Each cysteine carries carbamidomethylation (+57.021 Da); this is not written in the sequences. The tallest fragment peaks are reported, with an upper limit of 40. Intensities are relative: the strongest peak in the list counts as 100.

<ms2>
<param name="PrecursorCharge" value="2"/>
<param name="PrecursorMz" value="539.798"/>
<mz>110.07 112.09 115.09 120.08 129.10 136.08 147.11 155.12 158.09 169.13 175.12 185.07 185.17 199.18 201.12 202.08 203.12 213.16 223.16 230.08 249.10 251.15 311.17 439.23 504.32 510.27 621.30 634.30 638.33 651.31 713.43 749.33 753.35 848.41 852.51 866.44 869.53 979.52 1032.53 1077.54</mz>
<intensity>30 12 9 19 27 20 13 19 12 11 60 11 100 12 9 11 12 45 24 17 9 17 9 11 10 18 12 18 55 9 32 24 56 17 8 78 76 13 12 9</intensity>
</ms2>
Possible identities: {"VLLDQAYTR": "secure"}
Modified residues: none
Chemical formula: C48H79N13O15
Monoisotopic mass: 1077.5819 Da
Matched intensity: 51%
Bond coverage: 7 of 8
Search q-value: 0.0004
Protein match: Zinc finger protein 2 isoform X4 (LOC118278924, A0A9R0ERW0)
Residues: 392-400
Protein's organism: Spodoptera frugiperda
Interpreted peaks: 112.09 immonium R-NH3; 136.08 immonium Y; 158.09 y1-NH3; 175.12 y1; 185.17 a2; 213.16 b2; 439.23 y3; 510.27 y4; 621.30 y5-NH3; 638.33 y5; 753.35 y6; 866.44 y7; 979.52 y8

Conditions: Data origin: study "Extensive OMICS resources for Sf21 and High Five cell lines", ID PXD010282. Species in the dataset: Spodoptera frugiperda and Trichoplusia ni. Experimental condition: strain: Sf21; material: cells; extract: tryptic peptides, high pH reversed-phase prefractionated; method: MaxQuant Andromeda peak list, HCD FTMS. Proteolysis: trypsin. Multiply charged fragments may be listed at their singly charged m/z, since the data were charge-deconvoluted.